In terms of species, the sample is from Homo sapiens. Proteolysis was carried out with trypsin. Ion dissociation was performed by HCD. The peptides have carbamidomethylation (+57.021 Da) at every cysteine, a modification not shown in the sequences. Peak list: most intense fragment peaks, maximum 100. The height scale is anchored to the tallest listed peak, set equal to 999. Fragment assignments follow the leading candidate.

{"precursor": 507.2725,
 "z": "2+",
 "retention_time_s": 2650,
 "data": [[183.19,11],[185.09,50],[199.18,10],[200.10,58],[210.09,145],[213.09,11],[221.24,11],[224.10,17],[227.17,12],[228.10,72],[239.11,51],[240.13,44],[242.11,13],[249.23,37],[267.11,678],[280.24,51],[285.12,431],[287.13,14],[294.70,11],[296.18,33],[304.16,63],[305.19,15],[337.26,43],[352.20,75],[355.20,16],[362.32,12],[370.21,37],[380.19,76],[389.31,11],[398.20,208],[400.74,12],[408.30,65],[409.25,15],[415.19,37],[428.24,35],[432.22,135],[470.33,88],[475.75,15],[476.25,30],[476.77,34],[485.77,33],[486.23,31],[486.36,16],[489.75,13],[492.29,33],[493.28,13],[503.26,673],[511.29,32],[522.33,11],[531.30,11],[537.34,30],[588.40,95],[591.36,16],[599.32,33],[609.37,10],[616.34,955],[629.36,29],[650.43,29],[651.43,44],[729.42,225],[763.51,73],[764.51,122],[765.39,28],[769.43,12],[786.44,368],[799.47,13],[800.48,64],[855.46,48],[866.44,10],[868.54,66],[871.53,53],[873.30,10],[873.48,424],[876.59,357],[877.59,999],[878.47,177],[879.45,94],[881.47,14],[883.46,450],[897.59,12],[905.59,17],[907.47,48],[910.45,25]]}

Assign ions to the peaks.
y(2) +ER: 304.16
y(3) +Q: 432.22
y(4) +A: 503.26
y(5) +L: 616.34
y(6) +L: 729.42
y(7) +G: 786.44
y(8) +S: 873.48
b(2) +[Carbamyl]-PS: 228.10
b(3) +G: 285.12
b(4) +L: 398.20
b(5) +L: 511.29
y(2)-17: 287.13
y(3)-17: 415.19
y(4)-17: 486.23
y(5)-17: 599.32
y(8)-18: 855.46
y(8)-18(2+): 428.24
b(2)-18: 210.09
b(3)-18: 267.11
b(4)-18: 380.19
a(2): 200.10
a(4): 370.21
int(LL-28): 199.18
int(LL): 227.17

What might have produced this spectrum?
[Carbamyl]-PSGLLAQER
Reliability: confident, 99%

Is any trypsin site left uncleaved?
No, none.